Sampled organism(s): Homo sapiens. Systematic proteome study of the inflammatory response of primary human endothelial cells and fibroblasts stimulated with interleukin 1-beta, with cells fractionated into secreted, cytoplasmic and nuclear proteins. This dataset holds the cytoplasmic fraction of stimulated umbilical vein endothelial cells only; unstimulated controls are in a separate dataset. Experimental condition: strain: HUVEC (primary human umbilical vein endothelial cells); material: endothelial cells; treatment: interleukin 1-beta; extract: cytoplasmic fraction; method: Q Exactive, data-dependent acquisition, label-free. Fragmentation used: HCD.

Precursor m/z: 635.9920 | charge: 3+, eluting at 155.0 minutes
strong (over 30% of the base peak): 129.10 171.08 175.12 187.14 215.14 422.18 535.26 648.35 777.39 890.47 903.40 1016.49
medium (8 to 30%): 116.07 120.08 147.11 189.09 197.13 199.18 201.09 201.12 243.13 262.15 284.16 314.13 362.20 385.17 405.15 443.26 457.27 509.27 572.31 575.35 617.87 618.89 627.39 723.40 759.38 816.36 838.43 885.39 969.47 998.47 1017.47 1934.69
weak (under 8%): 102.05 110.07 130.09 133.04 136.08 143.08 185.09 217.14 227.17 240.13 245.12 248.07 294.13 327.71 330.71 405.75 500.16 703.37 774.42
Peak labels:
102.05	Imm-E
133.04	Imm-C(cam)
175.12	y1
199.18	LI-28 internal
201.12	SL internal
215.14	IE-28 internal
227.17	LI internal
243.13	IE internal
245.12	y2-17
248.07	C(cam)S internal
262.15	y2
405.15	y3-17
422.18	y3
457.27	b5
535.26	y4
572.31	b6
648.35	y5
759.38	y6-18
777.39	y6
816.36	b8
885.39	b9-18
890.47	y7
903.40	b9
998.47	b10-18
1016.49	b10
Best match: KGLGTDEDSLIEIIC(cam)SR (firm, 99%)
Molecular formula: C79H136N22O30S
Calculated mass: 1904.9513 Da
Mass error: +1.5 ppm
Matched intensity: 57%
Measured neutral mass: 1904.954 Da
Order not fixed by the main ion series: K1-T5, E7-D8